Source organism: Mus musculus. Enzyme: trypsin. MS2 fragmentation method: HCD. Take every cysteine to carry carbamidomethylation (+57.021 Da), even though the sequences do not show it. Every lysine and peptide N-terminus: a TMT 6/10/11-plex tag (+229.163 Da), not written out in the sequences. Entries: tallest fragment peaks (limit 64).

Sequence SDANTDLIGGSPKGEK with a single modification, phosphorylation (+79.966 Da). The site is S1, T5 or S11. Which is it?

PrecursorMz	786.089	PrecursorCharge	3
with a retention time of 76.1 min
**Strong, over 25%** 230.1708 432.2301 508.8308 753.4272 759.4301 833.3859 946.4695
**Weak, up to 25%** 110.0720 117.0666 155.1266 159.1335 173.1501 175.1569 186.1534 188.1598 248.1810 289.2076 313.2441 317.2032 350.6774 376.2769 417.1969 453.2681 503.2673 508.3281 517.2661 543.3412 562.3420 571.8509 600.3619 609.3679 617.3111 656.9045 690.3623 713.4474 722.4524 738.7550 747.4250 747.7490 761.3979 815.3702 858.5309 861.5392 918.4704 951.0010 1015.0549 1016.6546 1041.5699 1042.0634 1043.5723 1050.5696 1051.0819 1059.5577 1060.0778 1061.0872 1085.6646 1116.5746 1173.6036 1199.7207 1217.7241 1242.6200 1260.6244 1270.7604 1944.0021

Placement on S11 fits b6 at 833.3859, b7 at 946.4695 and b8 at 1059.5577; placement on T5 does not. Judged by b2 at 432.2301, b6 at 833.3859 and b7 at 946.4695, the fit is to S11 and not to S1. The site is S11, that is, SDANTDLIGGS[+79.9663]PKGEK.

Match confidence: 99%
What each peak is: 753.4272 [precursor-H3PO4^3] | 508.8308 [y5^2] | 230.1708 [cleaved tag] | 833.3859 [b6] | 432.2301 [b2] | 946.4695 [b7] | 376.2769 [y1] | 600.3619 [y8-H3PO4^2] | 562.3420 [y3] | 1059.5577 [b8] | 713.4474 [y10-H3PO4^2] | 617.3111 [b4] | 1199.7207 [y8-H3PO4] | 1242.6200 [b11-H3PO4] | 1016.6546 [y5] | 503.2673 [b3] | 543.3412 [y6-H3PO4^2] | 317.2032 [b1] | 571.8509 [y7-H3PO4^2] | 656.9045 [y9-H3PO4^2] | 289.2076 [a1] | 1173.6036 [b10] | 1116.5746 [b9] | 918.4704 [a7] | 815.3702 [b6-H2O]